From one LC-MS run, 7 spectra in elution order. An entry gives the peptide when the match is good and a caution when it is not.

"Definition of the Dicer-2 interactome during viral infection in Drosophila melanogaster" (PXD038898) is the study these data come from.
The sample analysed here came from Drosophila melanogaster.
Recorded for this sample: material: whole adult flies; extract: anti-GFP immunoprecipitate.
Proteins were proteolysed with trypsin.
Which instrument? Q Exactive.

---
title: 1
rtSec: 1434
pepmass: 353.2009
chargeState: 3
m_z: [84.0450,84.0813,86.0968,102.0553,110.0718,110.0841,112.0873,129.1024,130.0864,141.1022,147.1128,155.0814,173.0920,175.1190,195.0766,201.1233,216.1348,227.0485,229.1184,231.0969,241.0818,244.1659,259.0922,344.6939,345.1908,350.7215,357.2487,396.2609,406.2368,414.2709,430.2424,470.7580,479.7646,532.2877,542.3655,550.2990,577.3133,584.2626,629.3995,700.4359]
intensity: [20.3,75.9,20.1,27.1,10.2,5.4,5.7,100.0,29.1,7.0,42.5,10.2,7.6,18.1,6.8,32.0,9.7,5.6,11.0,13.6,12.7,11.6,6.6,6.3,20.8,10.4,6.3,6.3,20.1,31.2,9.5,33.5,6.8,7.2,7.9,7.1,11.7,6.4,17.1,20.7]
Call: VEEASKGPLK (prob. 0.99)
Modified residues: none
Calculated mass: 1056.5815 Da
Mass error: -0.6 ppm
Protein: Glyceraldehyde-3-phosphate dehydrogenase 1 (Gapdh1, P07486)
Protein's organism: Drosophila melanogaster
Stretches of unproven order: P8-L9
Interpreted peaks: y1 (147.11), y3 (357.25), y4 (414.27), y5 (542.37), y6 (629.40), y7 (700.44), y7++ (350.72), y9++ (479.76), b2 (229.12), y1-H2O (129.10), y1-NH3 (130.09), y4-H2O (396.26), y8-H2O++ (406.24), y9-H2O++ (470.76), a2 (201.12), internal GP (155.08), internal SK (216.13), internal EE-CO (231.10), internal EE-H2O (241.08), internal EE (259.09), immonium E-H2O (84.05), immonium K-NH3 (84.08), immonium L/I (86.10), immonium E (102.06)

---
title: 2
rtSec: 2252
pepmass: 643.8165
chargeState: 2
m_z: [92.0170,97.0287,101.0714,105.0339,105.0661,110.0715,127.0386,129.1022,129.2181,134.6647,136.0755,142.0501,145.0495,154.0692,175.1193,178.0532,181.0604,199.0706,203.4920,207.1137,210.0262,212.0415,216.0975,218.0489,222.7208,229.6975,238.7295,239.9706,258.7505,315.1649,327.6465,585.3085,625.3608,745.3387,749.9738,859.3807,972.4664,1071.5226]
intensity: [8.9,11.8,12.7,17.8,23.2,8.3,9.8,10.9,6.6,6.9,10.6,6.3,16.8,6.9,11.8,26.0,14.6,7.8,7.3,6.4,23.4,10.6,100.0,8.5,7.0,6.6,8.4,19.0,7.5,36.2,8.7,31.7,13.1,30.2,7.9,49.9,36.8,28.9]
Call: SQVLNC[Carbamidomethyl]PAQRN (prob. 0.99)
Modified residues: carbamidomethylation on C6
Calculated mass: 1285.6197 Da
Mass error: -1.0 ppm
Protein: Chitin-binding type-2 domain-containing protein (Dmel\CG34220, A8DY89)
Protein's organism: Drosophila melanogaster
Stretches of unproven order: S1-Q2, P7-N11
Interpreted peaks: y5 (585.31), y6 (745.34), y7 (859.38), y8 (972.47), b2 (216.10), b3 (315.16), b2-NH3 (199.07), immonium Q (101.07)

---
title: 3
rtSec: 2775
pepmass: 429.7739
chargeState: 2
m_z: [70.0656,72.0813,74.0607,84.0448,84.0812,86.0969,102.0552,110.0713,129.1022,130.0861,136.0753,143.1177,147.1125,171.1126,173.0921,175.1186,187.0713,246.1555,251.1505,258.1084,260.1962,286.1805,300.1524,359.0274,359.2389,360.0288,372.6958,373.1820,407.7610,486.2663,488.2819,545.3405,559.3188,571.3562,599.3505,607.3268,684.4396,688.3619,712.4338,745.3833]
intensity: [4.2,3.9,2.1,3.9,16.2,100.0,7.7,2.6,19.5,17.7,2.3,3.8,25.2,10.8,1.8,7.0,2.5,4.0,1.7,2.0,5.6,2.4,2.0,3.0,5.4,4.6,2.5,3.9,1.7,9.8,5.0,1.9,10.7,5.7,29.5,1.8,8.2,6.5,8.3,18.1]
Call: TRDILIK (prob. 0.90)
Modified residues: none
Calculated mass: 857.5335 Da
Mass error: -0.2 ppm
Protein: Serine-arginine protein 55 (B52, P26686)
Protein's organism: Drosophila melanogaster
Stretches of unproven order: T1-D3
Interpreted peaks: y1 (147.11), y2 (260.20), b3 (373.18), b4 (486.27), b5 (599.35), b6 (712.43), y1-H2O (129.10), y1-NH3 (130.09), a1 (74.06), a5 (571.36), a6 (684.44), immonium K-NH3 (84.08), immonium L/I (86.10)
Further peaks fit a co-eluting peptide: LGEAEIAR, charge 2, m/z 429.74; its peaks: b2 (171.11), y1 (175.12), y2 (246.16), b3 (300.15), y3 (359.24), y4 (488.28), y5 (559.32), y6 (688.36), y7 (745.38)

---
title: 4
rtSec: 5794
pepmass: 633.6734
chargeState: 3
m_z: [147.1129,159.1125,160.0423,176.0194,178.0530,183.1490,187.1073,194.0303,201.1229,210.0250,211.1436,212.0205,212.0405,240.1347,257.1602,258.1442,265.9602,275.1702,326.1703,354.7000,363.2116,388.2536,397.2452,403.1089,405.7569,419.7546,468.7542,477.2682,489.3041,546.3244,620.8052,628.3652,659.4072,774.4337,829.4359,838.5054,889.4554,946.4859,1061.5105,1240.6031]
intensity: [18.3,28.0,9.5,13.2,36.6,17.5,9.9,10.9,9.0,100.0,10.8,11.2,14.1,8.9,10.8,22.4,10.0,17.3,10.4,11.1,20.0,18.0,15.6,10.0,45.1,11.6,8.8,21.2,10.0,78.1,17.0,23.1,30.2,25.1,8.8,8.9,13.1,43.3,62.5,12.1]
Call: KIKEEPLDGDDIGTLQK (prob. 0.99)
Modified residues: none
Calculated mass: 1897.9997 Da
Mass error: -0.7 ppm
Stretches of unproven order: K1-E5
Interpreted peaks: y1 (147.11), y2 (275.17), y3 (388.25), y4 (489.30), y5 (546.32), y6 (659.41), y7 (774.43), y8 (889.46), y9 (946.49), y10 (1061.51), b5 (628.37), b6++ (363.21), b7 (838.51), b7++ (419.75), b8++ (477.27), b11 (1240.60), b11++ (620.81), y2-H2O (257.16), y2-NH3 (258.14), b6-NH3++ (354.70), b8-NH3++ (468.75), internal PL-CO (183.15), internal PL (211.14), internal PLD (326.17), internal DGDD (403.11)

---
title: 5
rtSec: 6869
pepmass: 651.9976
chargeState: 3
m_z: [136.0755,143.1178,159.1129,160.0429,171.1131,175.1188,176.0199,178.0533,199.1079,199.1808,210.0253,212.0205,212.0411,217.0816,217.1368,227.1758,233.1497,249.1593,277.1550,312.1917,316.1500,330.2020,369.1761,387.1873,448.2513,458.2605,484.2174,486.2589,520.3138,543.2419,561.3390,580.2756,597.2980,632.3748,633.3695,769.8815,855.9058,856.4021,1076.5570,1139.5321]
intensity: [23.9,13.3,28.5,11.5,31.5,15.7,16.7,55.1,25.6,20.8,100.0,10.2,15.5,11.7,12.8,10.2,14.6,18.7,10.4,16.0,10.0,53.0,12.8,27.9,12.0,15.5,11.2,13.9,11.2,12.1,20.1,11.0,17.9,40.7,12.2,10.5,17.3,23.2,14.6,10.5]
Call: VATDVPTETNPSQGNLPTL (prob. 0.90)
Modified residues: none
Calculated mass: 1952.9691 Da
Mass error: +1.0 ppm
Protein: Accessory gland-specific peptide 26Aa (Acp26Aa, P10333)
Protein's organism: Drosophila melanogaster
Stretches of unproven order: V1-A2, T3-D4, P6-L16, T18-L19
Interpreted peaks: y2 (233.15), y3 (330.20), b2 (171.11), b4 (387.19), b5 (486.26), y3-H2O (312.19), b4-H2O (369.18), a2 (143.12), a5 (458.26), internal TDV (316.15), internal PSQGN (484.22), internal PTETN (543.24), internal PSQGNL (597.30)

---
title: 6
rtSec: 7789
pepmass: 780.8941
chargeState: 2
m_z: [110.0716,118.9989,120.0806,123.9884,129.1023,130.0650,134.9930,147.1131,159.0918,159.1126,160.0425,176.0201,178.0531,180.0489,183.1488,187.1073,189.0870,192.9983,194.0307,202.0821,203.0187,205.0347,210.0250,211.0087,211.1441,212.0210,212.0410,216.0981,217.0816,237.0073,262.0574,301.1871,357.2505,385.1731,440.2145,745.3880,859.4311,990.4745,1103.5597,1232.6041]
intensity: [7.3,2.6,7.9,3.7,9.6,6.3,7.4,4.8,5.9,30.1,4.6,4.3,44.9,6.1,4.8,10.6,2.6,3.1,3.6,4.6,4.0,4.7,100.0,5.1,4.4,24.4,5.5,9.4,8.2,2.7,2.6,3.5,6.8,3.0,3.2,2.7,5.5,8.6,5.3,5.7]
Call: TGGLELMNLC[Carbamidomethyl]DPLK (prob. 0.90)
Modified residues: carbamidomethylation on C10
Calculated mass: 1559.7688 Da
Mass error: +3.1 ppm
Stretches of unproven order: T1-G3, L9-D11, P12-L13
Interpreted peaks: y1 (147.11), y3 (357.25), y6 (745.39), y7 (859.43), y8 (990.47), y9 (1103.56), y10 (1232.60), b3 (216.10), y1-H2O (129.10), b5-H2O (440.21)

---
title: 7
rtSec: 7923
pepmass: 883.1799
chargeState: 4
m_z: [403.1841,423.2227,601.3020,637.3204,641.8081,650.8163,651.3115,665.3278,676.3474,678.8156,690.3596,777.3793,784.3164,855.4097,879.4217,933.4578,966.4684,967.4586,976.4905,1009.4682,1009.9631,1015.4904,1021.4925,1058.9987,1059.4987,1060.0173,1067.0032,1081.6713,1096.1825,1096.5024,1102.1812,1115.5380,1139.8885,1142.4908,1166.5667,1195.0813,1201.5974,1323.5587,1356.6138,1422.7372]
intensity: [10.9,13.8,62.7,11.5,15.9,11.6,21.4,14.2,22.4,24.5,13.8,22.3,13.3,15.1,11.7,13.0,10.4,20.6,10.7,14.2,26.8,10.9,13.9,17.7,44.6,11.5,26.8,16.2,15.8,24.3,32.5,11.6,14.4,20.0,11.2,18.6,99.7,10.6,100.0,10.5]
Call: LLEDYKNEHGTIVGYQNAKPYEGENLMFEK (prob. 0.60) or something else (prob. 0.40)
Interpreted peaks: y3 (423.22), y8 (967.46), y9 (1096.50), y11 (1356.61), y11++ (678.82), y17++ (1009.47), y18++ (1059.00), y19++ (1115.54), b11++ (650.82), b11-H2O++ (641.81), y17++ M+1 (1009.96)